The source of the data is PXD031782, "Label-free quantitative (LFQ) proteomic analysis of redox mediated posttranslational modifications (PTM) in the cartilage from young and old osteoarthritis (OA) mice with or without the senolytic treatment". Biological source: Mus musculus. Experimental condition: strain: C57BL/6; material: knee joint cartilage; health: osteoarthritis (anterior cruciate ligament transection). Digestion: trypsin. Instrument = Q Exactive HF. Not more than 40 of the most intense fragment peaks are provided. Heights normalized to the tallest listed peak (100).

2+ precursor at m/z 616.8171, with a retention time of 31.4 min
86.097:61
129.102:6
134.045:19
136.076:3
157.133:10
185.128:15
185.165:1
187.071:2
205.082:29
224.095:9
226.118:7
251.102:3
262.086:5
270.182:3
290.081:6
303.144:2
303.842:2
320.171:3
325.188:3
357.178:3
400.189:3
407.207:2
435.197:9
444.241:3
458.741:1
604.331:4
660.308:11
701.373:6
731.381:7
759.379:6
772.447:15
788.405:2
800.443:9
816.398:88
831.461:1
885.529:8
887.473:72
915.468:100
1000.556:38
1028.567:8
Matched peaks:
  86.097 L/I immonium
  134.045 y1
  136.076 Y immonium
  157.133 IA-28 internal
  185.128 IA internal
  187.071 y2-18
  205.082 y2
  226.118 PQ internal
  251.102 a2
  270.182 GVI internal
  320.171 YR internal
  325.188 PQV internal
  400.189 b7-17^2+
  407.207 a3
  435.197 b3
  660.308 b5
  731.381 a6
  759.379 b6
  788.405 a7
  816.398 b7
  887.473 a8
  915.468 b8
Leading candidate: DYRPQVGVIAD (firm, 99%)
Monoisotopic mass: 1231.6197 Da
Error: -0.0 ppm
Explained intensity: 78%
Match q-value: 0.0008
Species: Mus musculus
Measured neutral mass: 1231.620 Da
Residues the ladder does not order: D1-R3, P4-Q5